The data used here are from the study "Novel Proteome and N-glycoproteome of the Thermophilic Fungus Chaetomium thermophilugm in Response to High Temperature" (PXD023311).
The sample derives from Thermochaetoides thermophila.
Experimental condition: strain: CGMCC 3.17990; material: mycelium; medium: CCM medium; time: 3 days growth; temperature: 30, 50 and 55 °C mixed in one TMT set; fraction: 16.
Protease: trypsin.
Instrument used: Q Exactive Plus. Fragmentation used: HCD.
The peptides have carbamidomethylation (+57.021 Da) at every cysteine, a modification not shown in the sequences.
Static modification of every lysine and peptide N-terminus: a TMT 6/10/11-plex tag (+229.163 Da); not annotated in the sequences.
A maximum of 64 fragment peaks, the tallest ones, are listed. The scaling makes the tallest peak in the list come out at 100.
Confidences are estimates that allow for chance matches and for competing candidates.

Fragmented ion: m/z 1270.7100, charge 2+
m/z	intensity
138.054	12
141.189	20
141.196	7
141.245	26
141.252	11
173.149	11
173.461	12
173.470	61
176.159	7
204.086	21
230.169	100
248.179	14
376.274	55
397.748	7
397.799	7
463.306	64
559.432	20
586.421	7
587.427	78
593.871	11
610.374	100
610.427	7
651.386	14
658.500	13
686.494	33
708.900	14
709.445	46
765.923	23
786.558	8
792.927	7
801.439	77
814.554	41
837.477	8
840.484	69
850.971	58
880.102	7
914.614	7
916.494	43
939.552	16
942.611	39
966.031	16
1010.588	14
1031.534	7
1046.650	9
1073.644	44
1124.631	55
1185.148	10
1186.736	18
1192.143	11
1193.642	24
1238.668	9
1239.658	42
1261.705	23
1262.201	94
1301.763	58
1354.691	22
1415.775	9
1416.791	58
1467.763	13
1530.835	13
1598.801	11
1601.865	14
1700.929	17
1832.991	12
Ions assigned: 376.27 y1 | 463.31 y2 | 610.37 y3 | 709.45 y4 | 840.48 y5 | 939.55 y6 | 1010.59 y7 | 1124.63 y8 | 1239.66 y9 | 1354.69 y10 | 1467.76 y11 | 1598.80 y12 | 587.43 b1 | 686.49 b2 | 814.55 b3 | 942.61 b4 | 1073.64 b5 | 1186.74 b6 | 1301.76 b7 | 1416.79 b8 | 708.90 b8^2 | 1530.84 b9 | 765.92 b9^2 | 1601.87 b10 | 801.44 b10^2 | 1700.93 b11 | 850.97 b11^2 | 916.49 b12^2 | 966.03 b13^2 | 792.93 b10-NH3^2 | 559.43 a1 | 658.50 a2 | 786.56 a3 | 914.61 a4 | 1261.71 parent-H2O^2 | 1262.20 parent-NH3^2 | 230.17 cleaved tag
Proposed peptides:
- KVQQMIDDNAVMVFSK [0.99]
Calculated mass: 2539.4111 Da
Error: -2.2 ppm
Matched intensity: 80%
Protein match: Glutaredoxin domain-containing protein (CTHT_0068860, G0SH63)
Protein positions: 7-22
Observed mass: 2539.405 Da